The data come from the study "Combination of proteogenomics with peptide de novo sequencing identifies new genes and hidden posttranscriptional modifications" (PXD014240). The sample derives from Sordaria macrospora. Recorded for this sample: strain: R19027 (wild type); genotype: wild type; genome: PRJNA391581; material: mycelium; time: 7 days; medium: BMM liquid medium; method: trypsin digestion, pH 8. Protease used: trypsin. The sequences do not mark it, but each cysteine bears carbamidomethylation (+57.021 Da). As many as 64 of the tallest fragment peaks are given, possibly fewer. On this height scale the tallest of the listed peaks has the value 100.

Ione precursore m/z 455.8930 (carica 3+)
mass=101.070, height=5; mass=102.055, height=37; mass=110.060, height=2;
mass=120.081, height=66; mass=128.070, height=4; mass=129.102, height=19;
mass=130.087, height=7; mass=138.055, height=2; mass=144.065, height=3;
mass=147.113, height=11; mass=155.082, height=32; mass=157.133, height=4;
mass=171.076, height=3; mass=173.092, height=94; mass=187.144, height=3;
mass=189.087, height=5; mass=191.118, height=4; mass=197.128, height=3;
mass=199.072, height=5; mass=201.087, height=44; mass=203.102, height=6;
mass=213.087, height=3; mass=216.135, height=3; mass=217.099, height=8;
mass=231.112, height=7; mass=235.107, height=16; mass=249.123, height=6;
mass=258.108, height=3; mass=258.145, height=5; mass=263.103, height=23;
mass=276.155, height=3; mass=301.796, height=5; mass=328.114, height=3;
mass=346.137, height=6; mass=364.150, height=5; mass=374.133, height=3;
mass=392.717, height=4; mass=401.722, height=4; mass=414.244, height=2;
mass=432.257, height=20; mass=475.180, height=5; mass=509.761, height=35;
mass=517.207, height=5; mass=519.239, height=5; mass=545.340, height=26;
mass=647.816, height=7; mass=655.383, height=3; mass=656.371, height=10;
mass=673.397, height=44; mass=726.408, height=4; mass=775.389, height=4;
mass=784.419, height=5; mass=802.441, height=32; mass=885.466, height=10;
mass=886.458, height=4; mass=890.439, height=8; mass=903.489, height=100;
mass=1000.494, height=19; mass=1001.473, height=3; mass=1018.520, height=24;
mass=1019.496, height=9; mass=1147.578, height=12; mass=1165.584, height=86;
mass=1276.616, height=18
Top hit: AEFDTEQIREK [almost certain]
Modifications: none | Monoisotopic mass: 1364.6572 Da | Intensity explained: 80% | Cleavages seen: 10 of 10 | From protein: Uncharacterized protein (SMACR_04617, A0A8S9A4F5) | Termini: one end was not made by the enzyme | Stretches of unproven order: none
Peak assignments:
147.113 → y1
276.155 → y2
432.257 → y3
545.340 → y4
673.397 → y5
802.441 → y6
401.722 → y6 2+
903.489 → y7
1018.520 → y8
509.761 → y8 2+
1165.584 → y9
647.816 → y10 2+
201.087 → b2
129.102 → y1-H2O
130.087 → y1-NH3
258.145 → y2-H2O
414.244 → y3-H2O
655.383 → y5-H2O
656.371 → y5-NH3
392.717 → y6-H2O 2+
886.458 → y7-NH3
1147.578 → y9-H2O
1276.616 → y10-H2O
173.092 → a2
235.107 → internal-FD-CO
258.108 → internal-EQ
263.103 → internal-FD
346.137 → internal-FDT-H2O
364.150 → internal-FDT
101.070 → imm(Q)
102.055 → imm(E)
120.081 → imm(F)